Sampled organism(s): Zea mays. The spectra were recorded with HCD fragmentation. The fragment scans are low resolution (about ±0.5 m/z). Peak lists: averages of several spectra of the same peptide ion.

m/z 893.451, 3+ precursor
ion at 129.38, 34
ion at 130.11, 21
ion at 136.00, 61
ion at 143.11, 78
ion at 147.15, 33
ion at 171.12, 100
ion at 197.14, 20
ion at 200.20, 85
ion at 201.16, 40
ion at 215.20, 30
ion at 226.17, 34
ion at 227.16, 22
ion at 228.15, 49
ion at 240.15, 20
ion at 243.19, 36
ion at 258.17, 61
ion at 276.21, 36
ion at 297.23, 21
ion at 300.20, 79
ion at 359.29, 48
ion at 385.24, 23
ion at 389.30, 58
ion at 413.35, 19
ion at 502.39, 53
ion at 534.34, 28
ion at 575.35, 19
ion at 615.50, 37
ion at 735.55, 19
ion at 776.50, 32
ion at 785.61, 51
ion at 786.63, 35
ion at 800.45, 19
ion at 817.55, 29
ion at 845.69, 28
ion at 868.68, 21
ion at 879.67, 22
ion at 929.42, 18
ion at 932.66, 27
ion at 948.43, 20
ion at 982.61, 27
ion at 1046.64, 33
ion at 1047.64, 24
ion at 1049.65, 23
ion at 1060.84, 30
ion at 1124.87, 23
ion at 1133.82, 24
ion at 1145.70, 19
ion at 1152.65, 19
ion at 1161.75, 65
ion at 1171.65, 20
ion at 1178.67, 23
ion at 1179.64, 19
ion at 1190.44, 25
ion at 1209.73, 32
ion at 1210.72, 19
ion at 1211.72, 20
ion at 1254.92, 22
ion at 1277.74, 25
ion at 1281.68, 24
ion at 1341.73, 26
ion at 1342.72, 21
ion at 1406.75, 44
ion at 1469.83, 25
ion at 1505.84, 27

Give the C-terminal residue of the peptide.
Lysine, i.e. K.

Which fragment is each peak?
y1 at 147.15, y2 at 276.21, y3 at 389.30, y4 at 502.39, y5 at 615.50, y7 at 785.61, y8 at 932.66, y9 at 1046.64, y10 at 1209.73, y18++ at 1133.82, y19++ at 1190.44, y20++ at 1254.92, b2 at 171.12, b3 at 300.20, b4 at 413.35, b9 at 1049.65, b10 at 1178.67, b11 at 1341.73, b12 at 1469.83, b12++ at 735.55, b19++ at 1145.70, y1-NH3 at 130.11, y2-H2O at 258.17, a2 at 143.11, imm Y at 136.00, y9 isotope at 1047.64, b10 isotope at 1179.64, y10 isotope at 1210.72, b11 isotope at 1342.72

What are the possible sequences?
VAELEQELHEYQYNM[Oxidation]GLLLIEK (prob. 0.99)

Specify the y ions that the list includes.
y1, y2, y3, y4, y5, y7, y8, y9, y10, y18, y19 and y20.

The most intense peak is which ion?
mz=171.12; ion=b2; description=the first 2 residues (VA), charge 1+